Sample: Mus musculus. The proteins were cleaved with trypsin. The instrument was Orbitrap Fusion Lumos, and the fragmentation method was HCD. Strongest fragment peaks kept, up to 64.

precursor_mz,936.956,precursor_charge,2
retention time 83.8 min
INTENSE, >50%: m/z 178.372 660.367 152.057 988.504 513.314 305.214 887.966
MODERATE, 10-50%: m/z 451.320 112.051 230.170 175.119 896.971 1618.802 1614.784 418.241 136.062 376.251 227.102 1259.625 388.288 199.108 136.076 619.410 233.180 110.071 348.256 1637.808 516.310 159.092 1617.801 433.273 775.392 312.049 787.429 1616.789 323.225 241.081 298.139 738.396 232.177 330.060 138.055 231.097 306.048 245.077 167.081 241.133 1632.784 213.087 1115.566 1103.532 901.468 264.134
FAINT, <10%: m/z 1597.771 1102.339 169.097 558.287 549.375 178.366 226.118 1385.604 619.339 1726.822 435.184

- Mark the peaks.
  * 175.119 = y1
* 305.214 = cleaved tag
* 348.256 = a1
* 376.251 = b1
* 418.241 = y4
* 433.273 = b2
* 516.310 = b3-H3PO4
* 660.367 = y6
* 775.392 = y7
* 787.429 = b6-H3PO4
* 887.966 = precursor-H3PO4²⁺
* 901.468 = b7-H3PO4
* 988.504 = y9
* 1103.532 = y10
* 1115.566 = b9-H3PO4
* 1259.625 = y12

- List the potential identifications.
  (+304.21)-AGT(+79.97)GVDNVDLEAATR
ID confidence: firm, 99%